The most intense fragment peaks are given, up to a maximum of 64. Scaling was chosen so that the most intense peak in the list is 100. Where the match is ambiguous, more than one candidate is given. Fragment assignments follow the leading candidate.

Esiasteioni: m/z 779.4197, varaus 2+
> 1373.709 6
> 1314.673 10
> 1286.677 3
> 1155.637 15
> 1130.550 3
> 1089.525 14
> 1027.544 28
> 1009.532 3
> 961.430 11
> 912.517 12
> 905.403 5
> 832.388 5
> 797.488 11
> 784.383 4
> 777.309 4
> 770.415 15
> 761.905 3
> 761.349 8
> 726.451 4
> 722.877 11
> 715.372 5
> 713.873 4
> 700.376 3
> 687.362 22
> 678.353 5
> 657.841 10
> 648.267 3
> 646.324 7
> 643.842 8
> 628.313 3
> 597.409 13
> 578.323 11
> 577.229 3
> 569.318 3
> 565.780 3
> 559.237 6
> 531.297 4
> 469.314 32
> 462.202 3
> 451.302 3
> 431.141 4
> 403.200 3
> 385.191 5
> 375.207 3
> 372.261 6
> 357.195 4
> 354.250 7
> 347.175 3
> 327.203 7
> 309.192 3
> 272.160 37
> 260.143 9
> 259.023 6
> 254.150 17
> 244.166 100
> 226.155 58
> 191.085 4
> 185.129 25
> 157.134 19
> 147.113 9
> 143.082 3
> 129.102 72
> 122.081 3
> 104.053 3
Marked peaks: y2 244.17, y1-H2O 129.10, y2-H2O 226.16, b3 272.16, y4 469.31, y9 1027.54, b2 185.13, y12++ 687.36, a2 157.13, b3-H2O 254.15, y10 1155.64, precursor-H2O++ 770.42, b10 1089.53, y5 597.41, y8 912.52, y10++ 578.32, y13++ 722.88, y7 797.49, b9 961.43, b12 1314.67, b12++ 657.84, y1 147.11, internal MK 260.14, b7 761.35, y11++ 643.84, y3-H2O 354.25, b6 646.32, y12 1373.71, y3 372.26, b4-H2O 385.19, y12-H2O++ 678.35, b8 832.39, internal DDAE 431.14, y6 726.45, b5 531.30, y13-H2O++ 713.87, y11 1286.68, a4 375.21, y9-H2O 1009.53, internal SMKD 462.20, M immonium 104.05, internal SMK 347.18, b4 403.20, b6-H2O 628.31, y4-H2O 451.30, y10-H2O++ 569.32
Top hit: LASMKDDAEKPKPK
Reliability: very high, 99%
PTMs: none | Calculated monoisotopic mass: 1556.8232 Da | Mass error: +1.0 ppm | Bonds covered: 13 of 13 | Measured neutral mass: 1556.825 Da | Order not fixed by the main ion series: none

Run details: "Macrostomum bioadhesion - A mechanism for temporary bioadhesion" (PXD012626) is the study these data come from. The sample was obtained from Macrostomum lignano. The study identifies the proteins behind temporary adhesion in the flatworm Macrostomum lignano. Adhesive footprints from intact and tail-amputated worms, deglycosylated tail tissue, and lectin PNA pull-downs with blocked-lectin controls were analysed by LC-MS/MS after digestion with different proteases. Recorded for this sample: strain: DV1. Digestion enzyme: trypsin. How were the spectra acquired? On Q Exactive, using HCD.